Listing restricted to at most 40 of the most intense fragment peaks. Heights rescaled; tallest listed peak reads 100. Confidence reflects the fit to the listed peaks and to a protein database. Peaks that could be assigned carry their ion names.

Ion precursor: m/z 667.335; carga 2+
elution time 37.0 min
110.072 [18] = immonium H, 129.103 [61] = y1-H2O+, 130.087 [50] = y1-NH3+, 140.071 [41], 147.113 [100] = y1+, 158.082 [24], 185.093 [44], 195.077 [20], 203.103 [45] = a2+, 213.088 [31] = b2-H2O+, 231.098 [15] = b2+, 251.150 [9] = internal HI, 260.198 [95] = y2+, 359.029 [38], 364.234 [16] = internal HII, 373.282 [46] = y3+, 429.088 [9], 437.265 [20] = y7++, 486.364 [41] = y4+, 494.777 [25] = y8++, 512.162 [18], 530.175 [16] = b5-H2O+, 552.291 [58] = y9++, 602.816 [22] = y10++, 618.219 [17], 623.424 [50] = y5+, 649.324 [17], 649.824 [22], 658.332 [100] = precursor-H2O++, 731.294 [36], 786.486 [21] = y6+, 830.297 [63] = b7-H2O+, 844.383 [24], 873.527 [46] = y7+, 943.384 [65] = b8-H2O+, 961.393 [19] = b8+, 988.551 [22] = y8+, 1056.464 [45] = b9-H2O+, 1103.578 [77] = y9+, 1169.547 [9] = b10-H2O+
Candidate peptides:
  ETN[Deamidated]DSYHIILK [99%]
Mods: deamidation on N3; Calculated monoisotopic mass: 1332.6561 Da; Bonds covered: 10 of 10; Neutral mass: 1332.655 Da

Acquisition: The sample is from Homo sapiens. Fragmentation was carried out by HCD.